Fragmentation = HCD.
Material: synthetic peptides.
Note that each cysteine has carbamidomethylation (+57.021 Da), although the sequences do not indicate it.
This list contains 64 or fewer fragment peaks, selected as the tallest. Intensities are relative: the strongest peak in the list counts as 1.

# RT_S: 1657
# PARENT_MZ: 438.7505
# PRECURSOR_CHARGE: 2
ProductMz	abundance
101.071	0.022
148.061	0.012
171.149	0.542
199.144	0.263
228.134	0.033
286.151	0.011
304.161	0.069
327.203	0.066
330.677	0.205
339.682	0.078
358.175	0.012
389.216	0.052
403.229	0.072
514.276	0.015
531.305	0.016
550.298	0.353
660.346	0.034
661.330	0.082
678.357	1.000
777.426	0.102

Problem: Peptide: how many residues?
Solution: A total of 7 residues.

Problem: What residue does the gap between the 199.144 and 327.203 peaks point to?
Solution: The separation is 128.059, consistent with glutamine (Q) at residue mass 128.059.

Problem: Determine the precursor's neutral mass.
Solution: It is 875.486 Da, since (m/z − 1.00728) × 2 gives that value.

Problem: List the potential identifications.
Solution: VVQFVRE (very strong)

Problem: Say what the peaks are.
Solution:
y(5)	678.357
a(2)	171.149
y(4)	550.298
b(2)	199.144
y(5)-H2O(2+)	330.677
y(6)	777.426
y(5)-NH3	661.330
y(5)(2+)	339.682
y(3)	403.229
y(2)	304.161
b(3)	327.203
y(6)(2+)	389.216
y(5)-H2O	660.346
int. VQ	228.134
Imm-Q	101.071
int. QFVR	531.305
y(1)	148.061
y(2)-H2O	286.151

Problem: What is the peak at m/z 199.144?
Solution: The peak at m/z 199.144 is b(2): the first 2 residues (VV), charge 1+.

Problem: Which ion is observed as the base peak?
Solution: Peak at m/z 678.357, assigned y(5): the last 5 residues (QFVRE), charge 1+.

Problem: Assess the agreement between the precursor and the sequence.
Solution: The m/z calculates to 438.7505, so the error is -0.1 ppm.

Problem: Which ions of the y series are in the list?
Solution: y1, y2, y3, y4, y5 and y6.